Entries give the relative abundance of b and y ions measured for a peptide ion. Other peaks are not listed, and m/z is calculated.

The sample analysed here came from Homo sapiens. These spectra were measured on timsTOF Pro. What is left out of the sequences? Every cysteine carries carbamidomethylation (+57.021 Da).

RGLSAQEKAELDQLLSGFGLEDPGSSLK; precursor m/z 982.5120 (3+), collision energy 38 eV
[
    535.783 : 791 b10 2+
    588.335 : 323 y6
    770.410 : 999 b14 2+
    826.952 : 733 b15 2+
    832.405 : 331 y8
    870.468 : 805 b16 2+
    870.479 : 618 b8
    972.513 : 639 b18 2+
    1002.510 : 338 y10
    1149.579 : 266 y11
    1179.600 : 345 b22 2+
    1206.600 : 158 y12
    1293.632 : 65 y13
    1300.154 : 295 b25 2+
    1343.670 : 417 b26 2+
    1652.897 : 65 b15
]

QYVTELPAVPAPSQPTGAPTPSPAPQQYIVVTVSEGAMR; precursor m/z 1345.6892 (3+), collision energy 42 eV
[
    650.293 : 831 y6
    734.372 : 239 b6
    831.425 : 159 b7
    839.435 : 752 y15 2+
    850.409 : 530 y8
    902.462 : 300 b8
    1001.530 : 999 b9
    1114.573 : 707 y21 2+
    1651.348 : 654 y33 2+
]

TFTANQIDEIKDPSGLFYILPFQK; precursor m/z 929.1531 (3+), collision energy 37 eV
[
    519.293 : 837 y4
    528.300 : 606 y8 2+
    632.377 : 435 y5
    663.310 : 350 b6
    705.395 : 658 y12 2+
    745.461 : 999 y6
    776.394 : 376 b7
    826.956 : 555 y14 2+
    891.421 : 589 b8
    908.524 : 359 y7
    939.468 : 939 b17 2+
    1005.533 : 692 y17 2+
    1020.999 : 982 b18 2+
    1055.592 : 572 y8
    1062.075 : 341 y18 2+
    1126.104 : 162 y19 2+
    1133.547 : 461 b10
    1183.126 : 615 y20 2+
    1269.168 : 555 y22 2+
]